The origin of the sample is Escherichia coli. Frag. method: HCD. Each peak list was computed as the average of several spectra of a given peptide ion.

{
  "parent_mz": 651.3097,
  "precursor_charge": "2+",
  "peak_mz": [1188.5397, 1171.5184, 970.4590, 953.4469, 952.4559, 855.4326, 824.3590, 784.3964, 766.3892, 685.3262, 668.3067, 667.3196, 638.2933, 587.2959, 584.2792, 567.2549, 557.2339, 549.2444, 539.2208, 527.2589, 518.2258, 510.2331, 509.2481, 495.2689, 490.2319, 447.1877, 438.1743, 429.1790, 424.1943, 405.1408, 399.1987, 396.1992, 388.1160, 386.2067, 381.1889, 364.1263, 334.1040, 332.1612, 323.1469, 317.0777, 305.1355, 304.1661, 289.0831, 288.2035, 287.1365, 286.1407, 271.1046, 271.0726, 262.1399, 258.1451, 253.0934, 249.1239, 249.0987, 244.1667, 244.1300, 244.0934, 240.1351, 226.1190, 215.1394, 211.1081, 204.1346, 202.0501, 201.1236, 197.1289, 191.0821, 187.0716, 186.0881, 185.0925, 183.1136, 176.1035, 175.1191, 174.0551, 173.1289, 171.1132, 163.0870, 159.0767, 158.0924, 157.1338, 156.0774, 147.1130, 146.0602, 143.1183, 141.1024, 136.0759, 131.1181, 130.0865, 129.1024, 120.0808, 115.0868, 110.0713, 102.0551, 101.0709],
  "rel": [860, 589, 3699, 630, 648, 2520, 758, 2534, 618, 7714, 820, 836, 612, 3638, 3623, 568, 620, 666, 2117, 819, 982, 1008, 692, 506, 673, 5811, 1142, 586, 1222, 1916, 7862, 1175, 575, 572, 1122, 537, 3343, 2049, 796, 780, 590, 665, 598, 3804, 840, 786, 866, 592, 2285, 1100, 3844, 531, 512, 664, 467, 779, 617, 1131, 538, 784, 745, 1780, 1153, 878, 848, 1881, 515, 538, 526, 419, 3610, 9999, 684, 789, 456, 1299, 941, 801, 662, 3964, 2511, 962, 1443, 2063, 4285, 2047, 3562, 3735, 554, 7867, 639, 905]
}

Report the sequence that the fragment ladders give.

The precursor at m/z 651.3097, charge 2+, has a neutral mass of 1300.605 Da.

y ladder, read from the C-terminal end, beginning with water plus a proton (19.018):
y1 147.1130: +128.0952 = K
y2 262.1399: +115.0269 = D
y3 399.1987: +137.0588 = H
y4 527.2589: +128.0602 = Q
y5 584.2792: +57.0203 = G
y6 685.3262: +101.0470 = T
y7 784.3964: +99.0702 = V
y8 855.4326: +71.0362 = A
y9 970.4590: +115.0264 = D
y 1188.5397: +218.0807 = a gap, perhaps A + M(+15.99), or M + S
Mass difference, last y ion to MH+: 113.07 = L/I

b series, read from the N-terminus, starting from a proton (1.007):
b 332.1612: +331.1539 = a stretch that the mass alone does not identify
b 447.1877: +115.0265 = D
b 518.2258: +71.0381 = A

Putting the steps together: L{218.0807}DAVTGQHDK. This is not a full sequence. Leu and Ile weigh the same, so both are written L.

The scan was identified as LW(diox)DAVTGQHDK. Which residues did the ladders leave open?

W(diox) accounts for the 218.0807 gap (calc. 218.069).
Its calculated mass is 1300.605 Da, and the precursor gives 1300.605.

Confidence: 0.99
Ions assigned:
- imm. H, 110.07
- y3, 399.20
- y6, 685.33
- b3, 447.19
- y1, 147.11
- int. HD, 253.09
- y9, 970.46
- y5, 584.28
- y1-H2O, 129.10
- int. W(diox)D, 334.10
- y7, 784.40
- y8, 855.43
- y2, 262.14
- b2, 332.16
- y1-NH3, 130.09
- int. W(diox)DA, 405.14
- int. DA, 187.07
- int. TG, 159.08
- int. TGQH, 424.19
- int. VT, 201.12
- int. GQHD, 438.17
- y3-H2O, 381.19
- int. VTG, 258.15
- y4-NH3, 510.23
- b4, 518.23
- int. AV-CO, 143.12
- int. GQ-CO, 158.09
- imm. Q, 101.07
- y10, 1188.54
- int. TGQ, 287.14
- y6-H2O, 667.32
- y6-NH3, 668.31
- y4, 527.26
- int. GQH, 323.15
- int. AV, 171.11
- int. DAV, 286.14
- y4-H2O, 509.25
- int. VT-CO, 173.13
- a4, 490.23
- a2, 304.17
- y9-H2O, 952.46
- y9-H2O+i, 953.45
- y7-H2O, 766.39
- int. VTG-H2O, 240.14
- b3-H2O, 429.18
- int. VTGQ, 386.21
- y5-NH3, 567.25
- int. VT-H2O, 183.11
- int. GQ, 186.09
- y2-H2O, 244.13